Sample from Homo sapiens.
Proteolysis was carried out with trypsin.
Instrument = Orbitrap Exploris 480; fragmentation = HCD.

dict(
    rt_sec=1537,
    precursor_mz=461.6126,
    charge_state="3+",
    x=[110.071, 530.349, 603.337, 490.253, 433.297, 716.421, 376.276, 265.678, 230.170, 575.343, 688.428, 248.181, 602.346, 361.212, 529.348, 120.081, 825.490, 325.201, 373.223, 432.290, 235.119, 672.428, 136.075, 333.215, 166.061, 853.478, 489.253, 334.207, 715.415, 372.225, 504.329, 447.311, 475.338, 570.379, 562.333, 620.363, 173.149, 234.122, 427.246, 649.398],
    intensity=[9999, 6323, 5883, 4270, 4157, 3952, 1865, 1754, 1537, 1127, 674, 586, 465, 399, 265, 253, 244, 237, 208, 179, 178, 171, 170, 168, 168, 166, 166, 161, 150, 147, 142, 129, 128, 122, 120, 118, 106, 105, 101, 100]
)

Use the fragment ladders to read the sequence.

Precursor record: m/z 461.6126 | charge 3+ | neutral mass 1381.816 Da.

For the y series, read from the C-terminus and start from water plus a proton (19.018):
y1 376.276: +357.258 = K(+229.16)
y2 433.297: +57.021 = G
y3 530.349: +97.052 = P
Between the last y ion and the whole peptide (MH+): 852.47 = residues left unassigned

From the N-terminus, the b series, with one proton (1.007) as its origin:
b1 361.212: +360.205 = M with the terminal +229.16
b2 490.253: +129.041 = E
b3 603.337: +113.084 = L/I
b4 716.421: +113.084 = L/I
b5 853.478: +137.057 = H
From the end of the b ladder to the whole peptide (MH+, less water): 511.33 = residues left unassigned

Record: peptide (tmt)-MEILHPGK(tmt), matched; mass 1381.816 Da, calculated. The masses do not tell L from I, so that choice is not read from the ladders.

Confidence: 0.99
Annotated peaks: 110.071: imm. H, 230.170: tag ion, 235.119: int(HP), 265.678: y3++, 333.215: a1, 334.207: y4++, 361.212: b1, 376.276: y1, 427.246: b5++, 433.297: y2, 490.253: b2, 530.349: y3, 575.343: a3, 603.337: b3, 649.398: y4-H2O, 688.428: a4, 716.421: b4, 825.490: a5, 853.478: b5